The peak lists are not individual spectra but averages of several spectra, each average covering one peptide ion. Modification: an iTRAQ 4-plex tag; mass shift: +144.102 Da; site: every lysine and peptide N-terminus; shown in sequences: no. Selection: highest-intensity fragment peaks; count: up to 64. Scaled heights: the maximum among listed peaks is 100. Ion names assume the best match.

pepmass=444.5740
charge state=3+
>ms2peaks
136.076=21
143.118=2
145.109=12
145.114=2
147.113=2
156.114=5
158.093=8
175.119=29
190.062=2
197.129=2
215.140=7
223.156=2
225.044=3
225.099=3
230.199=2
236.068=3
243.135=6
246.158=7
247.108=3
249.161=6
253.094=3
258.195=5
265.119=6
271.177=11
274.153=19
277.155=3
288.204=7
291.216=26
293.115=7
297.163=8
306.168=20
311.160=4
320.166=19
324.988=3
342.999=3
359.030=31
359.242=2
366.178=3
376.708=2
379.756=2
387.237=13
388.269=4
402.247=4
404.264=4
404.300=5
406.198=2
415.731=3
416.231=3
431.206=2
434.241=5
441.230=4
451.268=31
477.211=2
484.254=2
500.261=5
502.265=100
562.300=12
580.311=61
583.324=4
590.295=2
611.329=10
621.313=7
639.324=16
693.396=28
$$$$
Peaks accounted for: y1 +R (175.119); y2 +L (288.204); y3 +Y (451.268); y4 +E (580.311); y5 +L (693.396); y6++ +H (415.731); b1 +E (274.153); b2 +I (387.237); b3 +D (502.265); b4 +H (639.324); b4++ (320.166); b5++ +L (376.708); b6++ +E (441.230); y1-NH3 (158.093); y2-NH3 (271.177); y3-NH3 (434.241); y4-H2O (562.300); b3-H2O (484.254); b4-H2O (621.313); b4-H2O++ (311.160); a1 (246.158); a2 (359.242); a4 (611.329); int. LE-CO (215.140); int. DH-CO (225.099); int. LE (243.135); int. YL-CO (249.161); int. DH (253.094); int. EY-CO (265.119); int. YL (277.155); int. EY (293.115); int. IDH (366.178); int. LEY (406.198); imm. Y (136.076); intact tag (145.109)
Top hit: EIDHLEYLR (confidence 0.99)
Modified residues: only the fixed ones
Formula: C57[13C]3H94N15[15N]O18

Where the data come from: organism=Plasmodium falciparum. Dissociation method: HCD.